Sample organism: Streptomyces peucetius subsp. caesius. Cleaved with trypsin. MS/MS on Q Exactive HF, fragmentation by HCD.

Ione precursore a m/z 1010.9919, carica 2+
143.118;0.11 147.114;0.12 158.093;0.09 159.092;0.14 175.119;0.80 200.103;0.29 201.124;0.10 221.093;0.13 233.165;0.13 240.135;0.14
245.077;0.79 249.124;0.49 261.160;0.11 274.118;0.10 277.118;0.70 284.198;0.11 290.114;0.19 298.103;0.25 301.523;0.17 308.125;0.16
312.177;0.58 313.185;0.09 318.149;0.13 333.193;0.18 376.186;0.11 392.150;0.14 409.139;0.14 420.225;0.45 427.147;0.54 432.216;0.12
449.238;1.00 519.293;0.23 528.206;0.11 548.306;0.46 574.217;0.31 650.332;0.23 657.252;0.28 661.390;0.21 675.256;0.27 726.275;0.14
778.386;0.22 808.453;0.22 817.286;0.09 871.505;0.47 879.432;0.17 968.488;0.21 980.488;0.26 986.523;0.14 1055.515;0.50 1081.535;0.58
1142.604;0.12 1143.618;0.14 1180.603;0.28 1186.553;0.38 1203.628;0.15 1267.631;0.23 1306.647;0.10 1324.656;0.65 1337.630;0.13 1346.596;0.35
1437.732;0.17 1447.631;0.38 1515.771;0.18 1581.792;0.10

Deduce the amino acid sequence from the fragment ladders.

The precursor is at m/z 1010.9919, its charge is 2+, and its neutral mass is 2019.969 Da.

From a start of water plus a proton (19.018), the y ions read from the C-terminal end:
y1 147.114: +128.096 = K
y2 333.193: +186.079 = W
y3 420.225: +87.032 = S
y4 519.293: +99.068 = V
y5 650.332: +131.039 = M
y(n) 778.386: +128.054 = a gap that fits Q, or A + G (order open)
y(n) 879.432: +101.046 = T
y(n) 980.488: +101.056 = T
y(n) 1081.535: +101.047 = T
y(n) 1180.603: +99.068 = V
y(n) 1267.631: +87.028 = S
y(n) 1324.656: +57.025 = G
y(n) 1437.732: +113.076 = L/I
y(n) 1581.792: +144.060 = a gap that fits G + S (order open)
Whole peptide (MH+) minus the last y ion: 439.18 = unidentified residues

That gives [439.18 Da][144.060 Da]LGSVTTT[128.054 Da]MVSWK; these steps do not settle the rest. L = Leu or Ile.

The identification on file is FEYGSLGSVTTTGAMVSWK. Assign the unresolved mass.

FEY weighs 439.174, for the gap of 439.18.
GS weighs 144.053, for the gap of 144.060.
GA weighs 128.059, for the gap of 128.054.
Whole peptide: calculated 2019.961 Da, measured 2019.969.

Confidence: high
Marked peaks: y1 (147.114) | imm W (159.092) | a2 (249.124) | b2 (277.118) | internal-YGS-H2O (290.114) | internal-YGS (308.125) | internal-MVS (318.149) | y2 (333.193) | y3 (420.225) | y4 (519.293) | y5 (650.332) | y7 (778.386) | y8 (879.432) | y9 (980.488) | y10 (1081.535) | y11 (1180.603) | y12 (1267.631) | y13-H2O (1306.647) | y13 (1324.656) | y14 (1437.732) | y16 (1581.792)